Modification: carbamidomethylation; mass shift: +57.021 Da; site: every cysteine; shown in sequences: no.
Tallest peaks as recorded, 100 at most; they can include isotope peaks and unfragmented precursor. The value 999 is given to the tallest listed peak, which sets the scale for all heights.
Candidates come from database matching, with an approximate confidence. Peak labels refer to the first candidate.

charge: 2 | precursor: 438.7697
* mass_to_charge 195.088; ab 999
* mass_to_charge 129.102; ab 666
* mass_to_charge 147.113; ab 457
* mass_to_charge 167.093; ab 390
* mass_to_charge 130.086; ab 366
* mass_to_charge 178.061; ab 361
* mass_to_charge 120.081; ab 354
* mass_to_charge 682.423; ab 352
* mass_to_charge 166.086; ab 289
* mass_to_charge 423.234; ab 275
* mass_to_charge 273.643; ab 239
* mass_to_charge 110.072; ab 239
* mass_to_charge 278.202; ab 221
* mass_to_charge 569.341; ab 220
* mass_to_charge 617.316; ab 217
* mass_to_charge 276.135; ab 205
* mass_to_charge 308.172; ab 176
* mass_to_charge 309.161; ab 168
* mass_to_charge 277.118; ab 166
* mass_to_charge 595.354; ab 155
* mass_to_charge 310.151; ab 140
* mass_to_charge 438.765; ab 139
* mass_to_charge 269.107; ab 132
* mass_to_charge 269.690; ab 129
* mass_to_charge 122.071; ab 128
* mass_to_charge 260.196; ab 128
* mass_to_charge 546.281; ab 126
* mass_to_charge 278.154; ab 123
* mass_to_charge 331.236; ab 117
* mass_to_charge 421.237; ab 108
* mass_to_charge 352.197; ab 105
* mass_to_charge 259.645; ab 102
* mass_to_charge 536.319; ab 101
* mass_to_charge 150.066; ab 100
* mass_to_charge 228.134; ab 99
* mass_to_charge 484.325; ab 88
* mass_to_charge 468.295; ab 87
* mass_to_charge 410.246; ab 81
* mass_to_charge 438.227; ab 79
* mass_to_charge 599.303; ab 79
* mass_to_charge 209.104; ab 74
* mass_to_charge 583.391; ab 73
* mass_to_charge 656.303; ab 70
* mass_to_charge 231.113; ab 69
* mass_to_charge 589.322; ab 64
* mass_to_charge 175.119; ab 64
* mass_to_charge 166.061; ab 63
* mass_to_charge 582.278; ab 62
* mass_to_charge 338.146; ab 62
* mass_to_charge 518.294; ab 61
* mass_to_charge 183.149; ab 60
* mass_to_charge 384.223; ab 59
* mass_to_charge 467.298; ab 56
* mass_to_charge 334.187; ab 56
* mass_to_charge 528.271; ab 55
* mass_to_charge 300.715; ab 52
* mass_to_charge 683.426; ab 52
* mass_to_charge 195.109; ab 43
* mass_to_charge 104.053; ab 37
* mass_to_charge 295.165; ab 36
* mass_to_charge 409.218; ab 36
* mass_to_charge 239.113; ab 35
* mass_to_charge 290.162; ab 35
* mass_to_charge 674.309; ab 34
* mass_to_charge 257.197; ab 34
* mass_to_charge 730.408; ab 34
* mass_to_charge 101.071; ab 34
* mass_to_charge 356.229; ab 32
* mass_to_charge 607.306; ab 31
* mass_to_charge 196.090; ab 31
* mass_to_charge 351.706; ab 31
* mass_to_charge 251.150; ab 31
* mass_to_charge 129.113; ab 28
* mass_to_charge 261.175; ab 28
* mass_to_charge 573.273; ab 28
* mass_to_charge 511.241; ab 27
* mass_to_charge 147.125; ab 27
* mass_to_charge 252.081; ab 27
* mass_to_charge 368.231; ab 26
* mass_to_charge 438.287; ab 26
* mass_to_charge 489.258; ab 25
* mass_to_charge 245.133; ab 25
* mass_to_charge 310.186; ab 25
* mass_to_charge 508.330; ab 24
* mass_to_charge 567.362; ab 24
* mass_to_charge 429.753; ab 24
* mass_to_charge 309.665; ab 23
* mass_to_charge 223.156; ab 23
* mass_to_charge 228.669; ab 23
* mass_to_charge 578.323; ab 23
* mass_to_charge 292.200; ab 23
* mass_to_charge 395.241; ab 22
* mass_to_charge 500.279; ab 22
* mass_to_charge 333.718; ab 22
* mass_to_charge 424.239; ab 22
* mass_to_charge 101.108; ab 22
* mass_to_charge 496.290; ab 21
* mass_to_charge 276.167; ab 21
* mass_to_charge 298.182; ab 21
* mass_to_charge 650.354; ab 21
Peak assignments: 166.086 [y1 +F]; 257.197 [b2 +KK]; 484.325 [b4 +QV]; 583.391 [b5 +V]; 292.200 [b5^2]; 356.229 [b6^2 +Q]; 276.135 [y2-H2O]; 277.118 [y2-NH3]; 368.231 [b3-NH3]; 467.298 [b4-NH3]; 101.108 [a1]; 438.765 [precursor^2]; 101.071 [Imm-Q]; 120.081 [Imm-F]
Best match: KKQVVQF
Posterior probability: 0.90
Modifications: none | Formula: C41H69N11O10 | Mass error: +2.2 ppm | Share of listed intensity explained: 14% | Source protein: Quinone oxidoreductase-like protein 1 (CRYZL1, O95825) | Precursor neutral mass: 875.525 Da | Order not shown by the fragments: Q3-V4

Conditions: organism=Homo sapiens. Experimental condition: run type: fraction series; material: kidney cortex biopsy, pooled; fraction: gel slice 15. Digestion protease: trypsin. The instrument was Q Exactive HF.